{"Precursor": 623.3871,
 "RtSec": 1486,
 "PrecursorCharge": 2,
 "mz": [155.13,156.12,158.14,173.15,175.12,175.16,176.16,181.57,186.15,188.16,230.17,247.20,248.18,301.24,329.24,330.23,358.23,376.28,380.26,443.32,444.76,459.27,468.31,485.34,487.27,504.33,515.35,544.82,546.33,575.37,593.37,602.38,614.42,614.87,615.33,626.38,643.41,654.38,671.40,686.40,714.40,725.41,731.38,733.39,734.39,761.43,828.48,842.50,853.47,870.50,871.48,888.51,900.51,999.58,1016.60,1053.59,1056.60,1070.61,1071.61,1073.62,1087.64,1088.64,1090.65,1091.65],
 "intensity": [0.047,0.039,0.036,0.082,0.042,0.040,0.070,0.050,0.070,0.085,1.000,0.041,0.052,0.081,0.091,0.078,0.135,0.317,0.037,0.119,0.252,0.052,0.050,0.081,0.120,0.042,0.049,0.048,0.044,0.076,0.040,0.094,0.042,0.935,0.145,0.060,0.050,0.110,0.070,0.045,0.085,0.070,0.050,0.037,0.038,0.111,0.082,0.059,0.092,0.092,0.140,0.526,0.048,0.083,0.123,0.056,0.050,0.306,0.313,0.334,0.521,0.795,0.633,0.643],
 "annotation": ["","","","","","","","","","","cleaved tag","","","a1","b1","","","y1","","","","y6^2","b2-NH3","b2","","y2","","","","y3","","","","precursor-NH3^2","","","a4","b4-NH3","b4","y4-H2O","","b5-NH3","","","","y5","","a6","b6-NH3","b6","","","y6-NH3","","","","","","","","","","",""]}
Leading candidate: [TMT6plex]-VRGEAQK[TMT6plex] - secure
Mods: a TMT 6/10/11-plex tag on the N-terminus and a TMT 6/10/11-plex tag on K7
Error: -0.8 ppm
Backbone bonds with an ion: 5 of 6
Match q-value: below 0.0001
Protein match: Exocyst complex component 6B (Exoc6b, A6H5Z3)
Taxon: Mus musculus
Order taken from the database: G3-E4

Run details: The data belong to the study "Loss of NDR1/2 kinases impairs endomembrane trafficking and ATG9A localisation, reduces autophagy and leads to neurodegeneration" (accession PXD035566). Organism(s): Mus musculus. Conditions of this sample: strain: C57BL/6J background; material: hippocampus; time: postnatal day 20; extract: total proteome (phospho-enrichment flow-through), high-pH reversed-phase fraction; tmt mix: 5 control and 5 Ndr1/2 double knockout hippocampi; fraction: high-pH fraction 4. Digestion protease: trypsin. Spectra from Orbitrap Eclipse, fragmentation method HCD.